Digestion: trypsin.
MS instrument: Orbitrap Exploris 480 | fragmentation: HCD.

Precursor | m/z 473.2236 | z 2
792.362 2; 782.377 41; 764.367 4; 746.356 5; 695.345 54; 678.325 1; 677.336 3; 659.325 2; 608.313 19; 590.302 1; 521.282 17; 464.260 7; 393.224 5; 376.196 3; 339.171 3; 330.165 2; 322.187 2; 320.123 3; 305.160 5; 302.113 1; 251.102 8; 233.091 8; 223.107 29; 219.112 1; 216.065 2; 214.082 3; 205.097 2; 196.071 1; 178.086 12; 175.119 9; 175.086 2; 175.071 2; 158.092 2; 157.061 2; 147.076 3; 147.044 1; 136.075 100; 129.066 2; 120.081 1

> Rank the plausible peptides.
YSSSGAAFR [almost certain]

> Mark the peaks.
120.081  immonium F
129.066  internal-GA
136.075  immonium Y
147.076  internal-SS-CO
157.061  internal-SS-H2O
158.092  y1-NH3
175.071  internal-SS
175.119  y1
219.112  internal-AF
223.107  a2
233.091  b2-H2O
251.102  b2
305.160  y2-NH3
320.123  b3-H2O
322.187  y2
339.171  y7-H2O 2+
376.196  y3-NH3
393.224  y3
464.260  y4
521.282  y5
590.302  y6-H2O
608.313  y6
677.336  y7-H2O
678.325  y7-NH3
695.345  y7
764.367  y8-H2O
782.377  y8

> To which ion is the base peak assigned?
m/z 136.075 is assigned as immonium Y, that is, the immonium ion of tyrosine.

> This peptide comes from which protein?
ADP/ATP translocase (Mp_5g16740, A0AAF6BJ23), residues 331 to 339 (other genes whose proteins hold it: 1).